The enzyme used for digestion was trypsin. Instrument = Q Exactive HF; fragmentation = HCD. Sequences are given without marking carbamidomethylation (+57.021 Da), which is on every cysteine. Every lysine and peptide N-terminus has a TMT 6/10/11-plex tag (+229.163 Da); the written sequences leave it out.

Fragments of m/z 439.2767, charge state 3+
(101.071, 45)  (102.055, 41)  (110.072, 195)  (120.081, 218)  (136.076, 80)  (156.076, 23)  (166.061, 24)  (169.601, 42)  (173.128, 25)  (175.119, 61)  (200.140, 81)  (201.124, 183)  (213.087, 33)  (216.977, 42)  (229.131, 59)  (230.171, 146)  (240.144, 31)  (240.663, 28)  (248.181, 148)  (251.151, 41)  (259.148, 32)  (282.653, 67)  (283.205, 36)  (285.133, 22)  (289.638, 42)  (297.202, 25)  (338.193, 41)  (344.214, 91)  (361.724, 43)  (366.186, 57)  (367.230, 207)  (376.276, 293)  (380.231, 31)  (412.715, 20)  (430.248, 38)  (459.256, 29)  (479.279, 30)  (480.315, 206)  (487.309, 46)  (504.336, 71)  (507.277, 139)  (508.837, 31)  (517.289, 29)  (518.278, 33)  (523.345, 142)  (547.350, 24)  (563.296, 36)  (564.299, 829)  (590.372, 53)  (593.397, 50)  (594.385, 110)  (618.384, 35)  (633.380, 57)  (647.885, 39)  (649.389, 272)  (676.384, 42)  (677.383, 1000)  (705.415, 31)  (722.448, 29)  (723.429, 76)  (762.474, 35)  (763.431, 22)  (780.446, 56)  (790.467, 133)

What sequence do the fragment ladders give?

Precursor at m/z 439.2767 and 3+, hence neutral mass 1314.808 Da.

y ions, from the C-terminus, starting at water plus a proton (19.018):
y1 376.276: +357.258 = K(+229.16)
y2 523.345: +147.069 = F
y3 594.385: +71.040 = A
y4 723.429: +129.044 = E
From: last y ion; to: whole peptide (MH+); difference: 592.39 = an unread stretch

b series, N-terminal end first, starting from the mass of a proton (1.007):
b1 367.230: +366.223 = H with the terminal +229.16
b2 480.315: +113.085 = L/I
b3 593.397: +113.082 = L/I
b4 722.448: +129.051 = E
MH+ - H2O - last b ion: 575.36 = an unread stretch

The matching sequence is HLLEAFK, which has a calculated mass of 1314.807 Da. The ladders do not distinguish L from I.

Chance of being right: 99%
Peak assignments:
| m/z | ion |
|---|---|
| 102.055 | immonium E |
| 110.072 | immonium H |
| 120.081 | immonium F |
| 230.171 | tag ion |
| 240.663 | b2^2 |
| 297.202 | b3^2 |
| 361.724 | b4^2 |
| 367.230 | b1 |
| 376.276 | y1 |
| 480.315 | b2 |
| 523.345 | y2 |
| 593.397 | b3 |
| 594.385 | y3 |
| 705.415 | y4-H2O |
| 722.448 | b4 |
| 723.429 | y4 |